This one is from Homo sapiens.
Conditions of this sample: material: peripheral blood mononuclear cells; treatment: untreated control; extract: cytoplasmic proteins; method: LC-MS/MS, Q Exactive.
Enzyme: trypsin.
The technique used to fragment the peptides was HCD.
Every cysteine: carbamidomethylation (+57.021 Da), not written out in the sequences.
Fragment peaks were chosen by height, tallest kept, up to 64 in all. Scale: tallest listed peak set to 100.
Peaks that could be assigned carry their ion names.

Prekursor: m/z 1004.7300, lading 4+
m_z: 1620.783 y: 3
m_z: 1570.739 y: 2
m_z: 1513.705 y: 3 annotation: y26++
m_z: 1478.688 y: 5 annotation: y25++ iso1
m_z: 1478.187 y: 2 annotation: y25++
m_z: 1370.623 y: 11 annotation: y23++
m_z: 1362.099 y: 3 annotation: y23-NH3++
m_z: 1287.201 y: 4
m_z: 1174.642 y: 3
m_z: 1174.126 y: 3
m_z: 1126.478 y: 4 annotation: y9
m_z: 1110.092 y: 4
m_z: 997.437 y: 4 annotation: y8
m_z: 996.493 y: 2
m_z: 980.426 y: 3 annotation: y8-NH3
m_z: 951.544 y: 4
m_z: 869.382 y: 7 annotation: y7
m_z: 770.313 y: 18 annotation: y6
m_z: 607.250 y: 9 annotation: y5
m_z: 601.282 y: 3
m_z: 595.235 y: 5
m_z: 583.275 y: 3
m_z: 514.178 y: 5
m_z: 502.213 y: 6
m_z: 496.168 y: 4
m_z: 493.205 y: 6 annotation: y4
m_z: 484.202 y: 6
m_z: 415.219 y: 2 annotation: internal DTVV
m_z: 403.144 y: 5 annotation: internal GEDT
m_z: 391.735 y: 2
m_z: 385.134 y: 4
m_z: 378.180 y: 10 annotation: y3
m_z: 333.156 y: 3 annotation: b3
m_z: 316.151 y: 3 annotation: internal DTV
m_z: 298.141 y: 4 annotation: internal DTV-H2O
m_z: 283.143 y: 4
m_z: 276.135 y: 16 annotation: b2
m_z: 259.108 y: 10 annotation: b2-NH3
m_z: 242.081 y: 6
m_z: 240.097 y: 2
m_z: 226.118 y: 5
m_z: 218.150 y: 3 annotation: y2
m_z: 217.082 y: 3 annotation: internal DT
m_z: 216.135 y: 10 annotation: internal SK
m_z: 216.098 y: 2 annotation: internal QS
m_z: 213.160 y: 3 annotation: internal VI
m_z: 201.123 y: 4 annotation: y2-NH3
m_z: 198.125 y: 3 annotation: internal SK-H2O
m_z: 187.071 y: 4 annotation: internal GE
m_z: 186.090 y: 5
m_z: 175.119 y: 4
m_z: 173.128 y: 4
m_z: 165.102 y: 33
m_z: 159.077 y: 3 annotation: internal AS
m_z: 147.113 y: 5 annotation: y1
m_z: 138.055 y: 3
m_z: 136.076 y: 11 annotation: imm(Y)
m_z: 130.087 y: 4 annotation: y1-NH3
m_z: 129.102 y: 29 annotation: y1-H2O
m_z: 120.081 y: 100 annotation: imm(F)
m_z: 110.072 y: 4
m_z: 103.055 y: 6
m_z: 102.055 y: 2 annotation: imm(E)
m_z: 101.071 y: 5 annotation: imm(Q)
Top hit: FQGEDTVVIASKPYAFDRVFQSSTSQEQVYNDCAK as its M+1 isotope
P(correct): 90%
Elemental formula: C176H264N46O60S
Matched intensity: 70%
Bond coverage: 14 of 34
From protein: Kinesin-1 heavy chain (KIF5B, P33176)
Residues: 33-67
Protein's organism: Homo sapiens
Neutral mass: 4014.891 Da (M+1 peak)
Residues whose order the peaks leave open: F1-Q2, E4-I9, S11-K12, P13-Q26